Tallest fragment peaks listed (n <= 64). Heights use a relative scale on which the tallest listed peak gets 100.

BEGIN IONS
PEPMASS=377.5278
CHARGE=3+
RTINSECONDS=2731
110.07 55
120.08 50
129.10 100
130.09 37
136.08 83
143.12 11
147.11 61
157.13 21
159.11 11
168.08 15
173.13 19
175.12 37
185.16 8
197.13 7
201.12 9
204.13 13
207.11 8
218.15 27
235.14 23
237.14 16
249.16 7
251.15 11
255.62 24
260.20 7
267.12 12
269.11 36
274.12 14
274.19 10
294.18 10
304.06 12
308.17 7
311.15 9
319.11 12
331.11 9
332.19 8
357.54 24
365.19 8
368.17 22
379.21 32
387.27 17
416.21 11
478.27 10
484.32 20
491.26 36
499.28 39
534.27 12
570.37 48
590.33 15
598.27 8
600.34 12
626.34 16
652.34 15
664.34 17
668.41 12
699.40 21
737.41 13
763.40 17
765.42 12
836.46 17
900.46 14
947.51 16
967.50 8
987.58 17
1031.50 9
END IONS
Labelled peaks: y1 = 147.11, y2 = 218.15, y3 = 365.19, y4 = 478.27, y6 = 664.34, y7 = 763.40, y8 = 900.46, y9 = 1031.50, b3 = 368.17, y1-H2O = 129.10, y1-NH3 = 130.09, y2-NH3 = 201.12, y6-CH4SO = 600.34, y7-CH4SO = 699.40, y8-CH4SO = 836.46, y9-CH4SO = 967.50, int. HVA = 308.17, immonium H = 110.07
Putative IDs:
- VMHVADLM(ox)AK, probability 99%
Modifications: oxidation on M8
Elemental formula: C48H83N13O14S2
Calculated mass: 1129.5624 Da
Bonds covered: 8 of 9
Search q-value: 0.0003
Observed mass: 1129.562 Da
Order taken from the database: A5-D6

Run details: Enzyme used for proteolysis: trypsin. Mass spectrometer used: Orbitrap Exploris 480.